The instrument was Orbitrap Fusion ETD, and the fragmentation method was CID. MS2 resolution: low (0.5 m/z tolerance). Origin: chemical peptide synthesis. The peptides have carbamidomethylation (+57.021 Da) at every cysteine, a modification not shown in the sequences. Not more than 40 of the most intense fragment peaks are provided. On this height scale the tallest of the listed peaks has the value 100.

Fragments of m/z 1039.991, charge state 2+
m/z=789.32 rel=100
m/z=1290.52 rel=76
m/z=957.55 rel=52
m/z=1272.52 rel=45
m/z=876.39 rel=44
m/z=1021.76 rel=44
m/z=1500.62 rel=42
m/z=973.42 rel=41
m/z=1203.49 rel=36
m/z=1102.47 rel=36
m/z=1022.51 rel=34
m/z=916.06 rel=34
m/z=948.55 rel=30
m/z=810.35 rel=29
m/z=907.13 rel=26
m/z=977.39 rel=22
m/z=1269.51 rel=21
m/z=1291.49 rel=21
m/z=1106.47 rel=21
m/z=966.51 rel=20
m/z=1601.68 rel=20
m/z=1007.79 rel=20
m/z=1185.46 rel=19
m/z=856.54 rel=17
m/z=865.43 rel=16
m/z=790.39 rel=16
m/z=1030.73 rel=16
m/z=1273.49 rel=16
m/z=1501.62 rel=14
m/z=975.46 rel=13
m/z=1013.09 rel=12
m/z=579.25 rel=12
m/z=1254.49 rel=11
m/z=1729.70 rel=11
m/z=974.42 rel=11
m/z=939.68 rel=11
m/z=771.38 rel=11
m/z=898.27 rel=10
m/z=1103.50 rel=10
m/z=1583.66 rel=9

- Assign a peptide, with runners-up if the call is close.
  ANLHM(+15.99)NLYETSPLTQTTE 99%

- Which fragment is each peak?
  579.25 -> y(5); 789.32 -> y(7); 876.39 -> y(8); 977.39 -> y(9); 1106.47 -> y(10); 1269.51 -> y(11); 810.35 -> b(7); 973.42 -> b(8); 1102.47 -> b(9); 1203.49 -> b(10); 1290.52 -> b(11); 1500.62 -> b(13); 1601.68 -> b(14); 1729.70 -> b(15); 865.43 -> b(15)²⁺; 916.06 -> b(16)²⁺; 966.51 -> b(17)²⁺; 771.38 -> y(7)-H2O; 1185.46 -> b(10)-H2O; 1272.52 -> b(11)-H2O; 1583.66 -> b(14)-H2O; 1030.73 -> precursor-H2O²⁺; 790.39 -> y(7) 13C; 974.42 -> b(8) 13C; 1103.50 -> b(9) 13C; 1291.49 -> b(11) 13C; 1501.62 -> b(13) 13C

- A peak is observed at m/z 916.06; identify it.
  mz=916.06; ion=b(16)²⁺; description=the first 16 residues (ANLHMNLYETSPLTQT), charge 2+

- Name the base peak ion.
  m/z 789.32, ion y(7), the last 7 residues (PLTQTTE), charge 1+.

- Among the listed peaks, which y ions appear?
  y5, y7, y8, y9, y10 and y11.

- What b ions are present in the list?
  b7, b8, b9, b10, b11, b13, b14, b15, b16 and b17.